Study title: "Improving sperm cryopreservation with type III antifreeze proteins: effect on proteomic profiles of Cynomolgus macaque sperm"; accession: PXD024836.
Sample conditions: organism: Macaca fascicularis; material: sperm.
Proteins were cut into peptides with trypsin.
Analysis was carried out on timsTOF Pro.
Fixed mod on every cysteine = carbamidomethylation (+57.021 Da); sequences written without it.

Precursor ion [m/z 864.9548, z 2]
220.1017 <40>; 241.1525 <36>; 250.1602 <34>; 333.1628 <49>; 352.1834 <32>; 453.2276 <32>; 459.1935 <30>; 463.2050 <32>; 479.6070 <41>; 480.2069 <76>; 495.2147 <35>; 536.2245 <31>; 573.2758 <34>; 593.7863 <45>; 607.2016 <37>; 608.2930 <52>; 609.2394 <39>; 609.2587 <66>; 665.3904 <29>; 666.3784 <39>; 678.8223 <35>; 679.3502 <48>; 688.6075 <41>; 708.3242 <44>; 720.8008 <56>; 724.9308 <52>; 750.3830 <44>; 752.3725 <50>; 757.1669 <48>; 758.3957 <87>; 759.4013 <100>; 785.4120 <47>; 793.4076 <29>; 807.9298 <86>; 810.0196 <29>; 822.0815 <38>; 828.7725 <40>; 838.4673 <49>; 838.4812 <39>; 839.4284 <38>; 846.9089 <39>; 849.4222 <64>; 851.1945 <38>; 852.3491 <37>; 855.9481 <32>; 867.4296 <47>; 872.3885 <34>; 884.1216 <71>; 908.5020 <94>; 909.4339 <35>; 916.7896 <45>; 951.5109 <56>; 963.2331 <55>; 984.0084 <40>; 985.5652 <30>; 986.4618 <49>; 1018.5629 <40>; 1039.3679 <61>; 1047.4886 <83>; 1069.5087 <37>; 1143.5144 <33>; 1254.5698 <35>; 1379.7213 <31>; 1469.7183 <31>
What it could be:
  NVHEEVIATAYEIIK, confident, 99%
Mods: none; Molecular formula: C78H125N19O25; Matched intensity: 22%
Peak identities: 665.3904: y5, 908.5020: y8, 758.3957: y13²⁺, 807.9298: y14²⁺, 609.2587: b5, 708.3242: b6, 678.8223: b12²⁺, 1469.7183: b13, 333.1628: b3-H2O, 1047.4886: b10-NH3, 855.9481: parent-H2O²⁺